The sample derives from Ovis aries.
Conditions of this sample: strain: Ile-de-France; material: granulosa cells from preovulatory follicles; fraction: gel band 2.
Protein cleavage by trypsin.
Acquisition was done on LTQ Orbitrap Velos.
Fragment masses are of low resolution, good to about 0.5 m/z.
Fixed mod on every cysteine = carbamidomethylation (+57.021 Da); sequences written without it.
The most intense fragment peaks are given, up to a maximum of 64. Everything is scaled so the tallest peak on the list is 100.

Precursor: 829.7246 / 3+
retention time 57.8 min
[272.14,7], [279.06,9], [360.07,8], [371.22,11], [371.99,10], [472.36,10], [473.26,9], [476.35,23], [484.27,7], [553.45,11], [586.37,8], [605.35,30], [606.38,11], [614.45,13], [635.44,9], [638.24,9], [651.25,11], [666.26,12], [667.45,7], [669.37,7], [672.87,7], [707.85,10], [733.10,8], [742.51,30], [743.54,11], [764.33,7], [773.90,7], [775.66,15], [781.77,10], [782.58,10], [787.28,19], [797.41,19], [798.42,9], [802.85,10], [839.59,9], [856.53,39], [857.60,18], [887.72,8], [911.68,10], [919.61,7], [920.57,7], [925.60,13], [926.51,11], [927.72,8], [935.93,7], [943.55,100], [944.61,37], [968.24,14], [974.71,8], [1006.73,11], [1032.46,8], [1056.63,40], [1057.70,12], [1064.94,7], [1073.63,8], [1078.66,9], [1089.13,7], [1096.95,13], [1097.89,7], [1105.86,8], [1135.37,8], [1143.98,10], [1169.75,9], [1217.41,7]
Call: M(ox)M(ox)EEIMKYETLISNHESTIR
Conf.: near certain, 99%
Other possibilities: none close
Calculated monoisotopic mass: 2486.1491 Da | Matched intensity: 55% | Residues whose order the peaks leave open: M1-E4, K7-T10, S17-R20
Assigned peaks:
y8++ 472.36
y4 476.35
y5 605.35
y5 isotope 606.38
b5 666.26
b5 isotope 667.45
y6 742.51
y6 isotope 743.54
b6 797.41
b6 isotope 798.42
y7 856.53
y7 isotope 857.60
y15++ 911.68
b7 or y8-H2O 925.60
y8 943.55
y8 isotope 944.61
y16++ 968.24
b16++ 1006.73
y9 1056.63
y9 isotope 1057.70
y10 1169.75